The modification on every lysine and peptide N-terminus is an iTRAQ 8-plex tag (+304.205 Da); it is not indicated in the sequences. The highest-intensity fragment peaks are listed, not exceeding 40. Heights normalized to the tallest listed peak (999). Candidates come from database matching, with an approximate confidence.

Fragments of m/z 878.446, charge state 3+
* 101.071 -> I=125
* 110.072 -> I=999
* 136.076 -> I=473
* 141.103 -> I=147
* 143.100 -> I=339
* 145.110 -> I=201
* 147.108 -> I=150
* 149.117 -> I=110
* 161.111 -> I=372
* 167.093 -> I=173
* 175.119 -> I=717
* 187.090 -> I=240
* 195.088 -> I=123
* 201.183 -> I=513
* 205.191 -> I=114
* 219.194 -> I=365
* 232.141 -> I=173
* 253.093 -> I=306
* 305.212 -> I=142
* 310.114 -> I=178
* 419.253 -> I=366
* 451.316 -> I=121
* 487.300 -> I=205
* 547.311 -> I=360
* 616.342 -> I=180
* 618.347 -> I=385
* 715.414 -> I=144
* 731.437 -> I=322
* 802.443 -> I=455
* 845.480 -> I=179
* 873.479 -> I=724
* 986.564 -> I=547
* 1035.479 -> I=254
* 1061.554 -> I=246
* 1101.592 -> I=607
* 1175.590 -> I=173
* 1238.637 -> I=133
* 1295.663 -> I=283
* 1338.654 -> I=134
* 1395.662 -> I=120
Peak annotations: [(175.119, "y1 +R"), (487.300, "y4 +ALQ"), (616.342, "y5 +Q(deam)"), (715.414, "y6 +V"), (802.443, "y7 +S"), (873.479, "y8 +A"), (986.564, "y9 +L"), (1101.592, "y10 +D"), (1238.637, "y11 +H"), (1295.663, "y12 +G"), (419.253, "b1 +N"), (547.311, "b2 +Q"), (618.347, "b3 +A"), (731.437, "b4 +L"), (845.480, "b5 +N"), (1061.554, "b7 +TD"), (1175.590, "b8 +N"), (1338.654, "b9 +Y"), (1395.662, "b10 +G"), (1035.479, "y19-NH3^2"), (167.093, "int GH-CO"), (195.088, "int GH"), (253.093, "int HD"), (310.114, "int GHD"), (101.071, "imm Q"), (110.072, "imm H"), (136.076, "imm Y"), (305.212, "tag ion")]
Sequence: NQALNTDNYGHDLASVQ(deam)ALQR, probable, 90% or NQALNTDNYGHDLASVQALQ(deam)R, unlikely, 10%
Modifications: deamidation on Q17 | Monoisotopic mass: 2632.3148 Da | Cleavages seen: 17 of 20 | Protein match: Spectrin alpha chain, non-erythrocytic 1 (A0A3Q1EVZ1) | Location: 1135-1155 | Neutral mass: 2632.316 Da | Order not fixed by the main ion series: T6-D7, A18-Q20

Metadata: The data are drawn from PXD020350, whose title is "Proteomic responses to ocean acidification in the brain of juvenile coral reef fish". Derived from Acanthochromis polyacanthus. Digestion enzyme: trypsin. Source instrument: Q Exactive HF.